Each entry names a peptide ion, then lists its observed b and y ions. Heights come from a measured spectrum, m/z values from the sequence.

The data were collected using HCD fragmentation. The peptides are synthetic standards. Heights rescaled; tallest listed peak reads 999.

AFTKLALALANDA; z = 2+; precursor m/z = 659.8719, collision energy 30
mz:205.0819 ab:300 <y2> / mz:219.1128 ab:240 <b2> / mz:319.1248 ab:370 <y3> / mz:320.1605 ab:90 <b3> / mz:390.1619 ab:210 <y4> / mz:408.7525 ab:110 <b8++> / mz:465.2946 ab:110 <b9++> / mz:503.2460 ab:100 <y5> /
mz:561.3395 ab:130 <b5> / mz:574.2831 ab:70 <y6> / mz:615.3481 ab:50 <b12++> / mz:632.3766 ab:280 <b6> / mz:687.3672 ab:50 <y7> / mz:745.4607 ab:360 <b7> / mz:816.4978 ab:999 <b8> / mz:929.5818 ab:490 <b9> /
mz:1000.6190 ab:200 <b10>

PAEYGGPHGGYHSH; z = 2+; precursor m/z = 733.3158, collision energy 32
mz:156.0768 ab:999 <y1> / mz:169.0972 ab:519 <b2> / mz:243.1088 ab:679 <y2> / mz:298.1397 ab:859 <b3> / mz:380.1677 ab:210 <y3> / mz:461.2031 ab:140 <b4> / mz:503.2179 ab:150 <y10++> / mz:575.2460 ab:100 <b6> /
mz:584.7496 ab:270 <y11++> / mz:612.2651 ab:150 <b12++> / mz:649.2709 ab:330 <y12++> / mz:655.7811 ab:200 <b13++> / mz:657.2739 ab:470 <y6> / mz:684.7894 ab:220 <y13++> / mz:794.3329 ab:120 <y7> / mz:809.3577 ab:180 <b8> /
mz:891.3856 ab:230 <y8> / mz:923.4006 ab:90 <b10> / mz:948.4071 ab:260 <y9> / mz:1005.4285 ab:539 <y10> / mz:1086.4640 ab:160 <b11> / mz:1168.4918 ab:390 <y11> / mz:1223.5228 ab:300 <b12> / mz:1297.5344 ab:160 <y12> /
mz:1310.5549 ab:190 <b13> / mz:1368.5715 ab:100 <y13>

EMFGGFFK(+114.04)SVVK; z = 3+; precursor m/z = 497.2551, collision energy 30
mz:147.1128 ab:769 <y1> / mz:246.1812 ab:549 <y2> / mz:261.0904 ab:170 <b2> / mz:337.7134 ab:140 <y5++> / mz:345.2496 ab:150 <y3> / mz:411.2476 ab:529 <y6++> / mz:432.2816 ab:939 <y4> / mz:484.7818 ab:729 <y7++> /
mz:513.2925 ab:500 <y8++> / mz:522.2017 ab:30 <b5> / mz:541.8033 ab:749 <y9++> / mz:615.3375 ab:689 <y10++> / mz:669.2701 ab:40 <b6> / mz:674.4196 ab:939 <y5> / mz:821.4880 ab:999 <y6> / mz:968.5564 ab:140 <y7> /
mz:1025.5779 ab:200 <y8> / mz:1082.5994 ab:260 <y9>

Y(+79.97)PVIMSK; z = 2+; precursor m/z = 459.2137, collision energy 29
mz:147.1128 ab:150 <y1> / mz:234.1448 ab:390 <y2> / mz:337.6989 ab:999 <y6++> / mz:341.0897 ab:370 <b2> / mz:365.1853 ab:579 <y3> / mz:440.1581 ab:200 <b3> / mz:478.2694 ab:789 <y4> / mz:553.2422 ab:90 <b4> /
mz:577.3378 ab:529 <y5> / mz:674.3906 ab:450 <y6> / mz:684.2827 ab:20 <b5>